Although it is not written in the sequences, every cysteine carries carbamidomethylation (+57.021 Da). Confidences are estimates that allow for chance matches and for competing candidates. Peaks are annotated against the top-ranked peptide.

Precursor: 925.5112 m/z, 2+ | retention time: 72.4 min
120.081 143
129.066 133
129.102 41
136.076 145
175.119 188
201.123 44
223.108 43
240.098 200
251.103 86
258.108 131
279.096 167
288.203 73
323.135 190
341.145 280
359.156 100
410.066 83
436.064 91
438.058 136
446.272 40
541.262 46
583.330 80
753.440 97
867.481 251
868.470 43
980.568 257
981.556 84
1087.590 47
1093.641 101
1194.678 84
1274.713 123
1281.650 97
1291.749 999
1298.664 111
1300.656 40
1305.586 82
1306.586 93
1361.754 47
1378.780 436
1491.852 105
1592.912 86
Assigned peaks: 175.119 y1 +R, 446.272 y4 +SIA, 583.330 y5 +H, 753.440 y7 +GL, 867.481 y8 +N, 980.568 y9 +I, 1093.641 y10 +I, 1291.749 y12 +PT, 1378.780 y13 +S, 1491.852 y14 +L, 1592.912 y15 +T, 258.108 b2 +EQ, 359.156 b3 +T, 1274.713 y12-NH3, 1361.754 y13-NH3, 240.098 b2-H2O, 341.145 b3-H2O, 541.262 b5-H2O, 201.123 int(LS)
Leading candidate: EQTLSPTIINGLHSIAR
Est. probability: 99%
Mods: none
Formula: C80H136N24O26
Calculated monoisotopic mass: 1849.0058 Da
Matched intensity: 64%
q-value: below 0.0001
Protein's organism: Mus musculus

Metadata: Sample from Mus musculus. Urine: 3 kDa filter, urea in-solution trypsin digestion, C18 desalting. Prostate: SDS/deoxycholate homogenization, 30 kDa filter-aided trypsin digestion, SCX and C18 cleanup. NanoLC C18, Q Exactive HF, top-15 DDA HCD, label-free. Enzyme: trypsin. The fragments were produced by HCD.